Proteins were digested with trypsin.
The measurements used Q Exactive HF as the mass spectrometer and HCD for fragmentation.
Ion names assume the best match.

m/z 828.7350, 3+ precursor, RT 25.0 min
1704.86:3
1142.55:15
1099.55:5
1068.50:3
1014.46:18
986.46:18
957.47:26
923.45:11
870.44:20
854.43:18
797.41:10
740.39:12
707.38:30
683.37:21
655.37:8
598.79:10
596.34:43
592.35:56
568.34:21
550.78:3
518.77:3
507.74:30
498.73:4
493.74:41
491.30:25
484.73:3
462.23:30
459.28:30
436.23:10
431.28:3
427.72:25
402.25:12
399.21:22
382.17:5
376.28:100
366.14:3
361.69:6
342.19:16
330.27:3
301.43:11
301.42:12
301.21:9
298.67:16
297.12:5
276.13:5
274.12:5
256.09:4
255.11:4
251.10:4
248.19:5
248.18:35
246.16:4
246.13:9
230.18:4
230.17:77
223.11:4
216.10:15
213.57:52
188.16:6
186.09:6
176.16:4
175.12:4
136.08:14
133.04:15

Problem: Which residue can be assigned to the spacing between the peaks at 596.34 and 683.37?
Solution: The spacing of 87.03 matches serine (S), whose residue mass is 87.03.

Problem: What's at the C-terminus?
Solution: K, lysine.

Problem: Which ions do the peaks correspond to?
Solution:
imm. C(cam)	133.04
imm. Y	136.08
internal QG	186.09
internal SQ	216.10
internal SY-28	223.11
cleaved tag	230.17
internal C[Carbamidomethyl]I-28	246.13
internal SY	251.10
internal C[Carbamidomethyl]I	274.12
b4^2	298.67
b1	301.21
b5^2	342.19
b6-18^2	361.69
y1	376.28
b7^2	399.21
b2	402.25
b8^2	427.72
a3	431.28
b3	459.28
y2	491.30
b9-18^2	498.73
b9^2	507.74
a4	568.34
y3	592.35
b4	596.34
b11-18^2	598.79
a5	655.37
b5	683.37
y4	707.38
b6	740.39
b7	797.41
b8	854.43
y5	870.44
y6	957.47
a9	986.46
b9	1014.46
y7-17	1068.50
y8	1142.55

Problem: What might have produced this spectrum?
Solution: [TMT6plex]-ATGHSGGGC[Carbamidomethyl]ISQGQSYDTDK[TMT6plex], probability 99%

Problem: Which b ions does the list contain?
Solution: b1, b2, b3, b4, b5, b6, b7, b8 and b9.

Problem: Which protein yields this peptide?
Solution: Ketosamine-3-kinase (Fn3krp, Q8K274), residues 16 to 35.